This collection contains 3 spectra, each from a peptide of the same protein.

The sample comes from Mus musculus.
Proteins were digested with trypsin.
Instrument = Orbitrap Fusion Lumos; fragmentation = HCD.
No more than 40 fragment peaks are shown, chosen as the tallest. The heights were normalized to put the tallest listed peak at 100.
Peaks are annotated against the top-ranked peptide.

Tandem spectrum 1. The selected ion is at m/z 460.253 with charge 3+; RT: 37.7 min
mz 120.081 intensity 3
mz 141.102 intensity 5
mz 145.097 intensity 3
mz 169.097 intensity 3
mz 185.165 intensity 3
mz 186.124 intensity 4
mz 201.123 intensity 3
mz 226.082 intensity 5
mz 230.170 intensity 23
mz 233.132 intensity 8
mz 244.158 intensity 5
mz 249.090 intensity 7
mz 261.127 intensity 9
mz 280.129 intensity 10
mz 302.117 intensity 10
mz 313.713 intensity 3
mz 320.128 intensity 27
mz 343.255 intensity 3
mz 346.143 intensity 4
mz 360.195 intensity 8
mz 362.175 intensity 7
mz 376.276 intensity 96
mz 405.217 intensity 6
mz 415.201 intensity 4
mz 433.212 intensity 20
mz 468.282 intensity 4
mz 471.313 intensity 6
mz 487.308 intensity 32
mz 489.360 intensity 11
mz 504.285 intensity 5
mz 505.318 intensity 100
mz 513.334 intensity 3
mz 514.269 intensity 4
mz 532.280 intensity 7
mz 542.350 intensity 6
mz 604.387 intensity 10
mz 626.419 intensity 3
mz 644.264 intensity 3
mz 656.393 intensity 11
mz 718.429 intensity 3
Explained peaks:
145.097	a2
230.170	whole tag
233.132	int(M[+15.9949]L-CO)
244.158	y2-H2O²⁺
249.090	int(TM[+15.9949])
261.127	int(M[+15.9949]L)
302.117	b3-H2O
320.128	b3
360.195	int(M[+15.9949]LV)
362.175	int(TM[+15.9949]L)
376.276	y1
405.217	a4
415.201	b4-H2O
433.212	b4
468.282	b5-CH4SO
487.308	y2-H2O
504.285	a5
505.318	y2
514.269	b5-H2O
532.280	b5
604.387	y3
718.429	y4
ID: ATM[+15.9949]LVENVEK[+229.1629] (prob. 99%)

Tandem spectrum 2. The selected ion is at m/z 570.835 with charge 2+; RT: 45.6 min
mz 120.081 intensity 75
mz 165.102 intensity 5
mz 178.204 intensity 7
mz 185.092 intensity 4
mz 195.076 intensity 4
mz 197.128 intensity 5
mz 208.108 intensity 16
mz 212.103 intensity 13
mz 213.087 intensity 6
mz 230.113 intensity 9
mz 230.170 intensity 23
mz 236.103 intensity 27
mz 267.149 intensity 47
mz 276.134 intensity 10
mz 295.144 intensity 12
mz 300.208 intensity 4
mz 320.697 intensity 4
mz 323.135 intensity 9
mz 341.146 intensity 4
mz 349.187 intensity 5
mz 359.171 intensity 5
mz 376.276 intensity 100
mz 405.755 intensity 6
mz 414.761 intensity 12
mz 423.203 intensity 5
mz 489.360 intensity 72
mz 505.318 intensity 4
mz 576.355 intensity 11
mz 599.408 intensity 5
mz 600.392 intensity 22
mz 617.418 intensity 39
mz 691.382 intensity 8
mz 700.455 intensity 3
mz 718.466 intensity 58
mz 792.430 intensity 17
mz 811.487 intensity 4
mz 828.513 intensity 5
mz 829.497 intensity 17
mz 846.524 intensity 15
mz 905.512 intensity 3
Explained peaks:
120.081	immonium F
212.103	int(QT-H2O)
230.113	int(QT)
230.170	whole tag
267.149	a2
276.134	int(FQ)
295.144	b2
376.276	y1
414.761	y5-H2O²⁺
423.203	b3
489.360	y2
599.408	y3-H2O
600.392	y3-NH3
617.418	y3
700.455	y4-H2O
718.466	y4
828.513	y5-H2O
829.497	y5-NH3
846.524	y5
ID: FFQTQIK[+229.1629] (prob. 99%)

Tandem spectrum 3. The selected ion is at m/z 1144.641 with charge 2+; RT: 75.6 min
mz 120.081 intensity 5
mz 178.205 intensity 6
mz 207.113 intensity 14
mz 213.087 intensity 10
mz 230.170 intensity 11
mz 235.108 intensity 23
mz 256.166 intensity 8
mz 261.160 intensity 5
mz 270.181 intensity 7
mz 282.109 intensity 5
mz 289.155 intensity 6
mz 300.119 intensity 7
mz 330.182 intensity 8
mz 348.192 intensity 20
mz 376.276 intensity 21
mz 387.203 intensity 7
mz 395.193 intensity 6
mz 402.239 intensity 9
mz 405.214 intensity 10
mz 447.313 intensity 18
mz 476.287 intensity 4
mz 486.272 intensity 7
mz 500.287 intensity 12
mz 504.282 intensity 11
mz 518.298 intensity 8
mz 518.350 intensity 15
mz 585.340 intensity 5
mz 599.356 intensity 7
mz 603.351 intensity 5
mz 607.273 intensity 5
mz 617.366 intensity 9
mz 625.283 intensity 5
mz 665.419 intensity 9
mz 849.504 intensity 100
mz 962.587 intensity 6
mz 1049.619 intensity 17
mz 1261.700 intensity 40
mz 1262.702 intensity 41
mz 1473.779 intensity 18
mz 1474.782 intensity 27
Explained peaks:
120.081	immonium F
207.113	a2
213.087	int(PD)
230.170	whole tag
235.108	b2
256.166	int(GVV)
261.160	int(FL)
270.181	int(IGV)
282.109	int(PDS-H2O)
300.119	int(PDS)
330.182	b3-H2O
348.192	b3
376.276	y1
447.313	y2
500.287	b5-H2O
518.298	b5
518.350	y3
599.356	b6-H2O
617.366	b6
625.283	int(PDPDSL)
665.419	y4
849.504	y6
962.587	y7
1049.619	y8
1261.700	y10
1262.702	y10 13C
1473.779	y12
1474.782	y12 13C
ID: SFLIGVVVPDPDSLPSFAAK[+229.1629] (prob. 95%)

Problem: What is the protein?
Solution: Long-chain-fatty-acid--CoA ligase 5 (Acsl5, Q8JZR0).

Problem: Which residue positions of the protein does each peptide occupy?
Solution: ATMLVENVEK (191-200), SFLIGVVVPDPDSLPSFAAK (580-599), FFQTQIK (669-675).

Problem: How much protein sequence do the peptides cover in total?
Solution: 37 of its 683 residues (5%).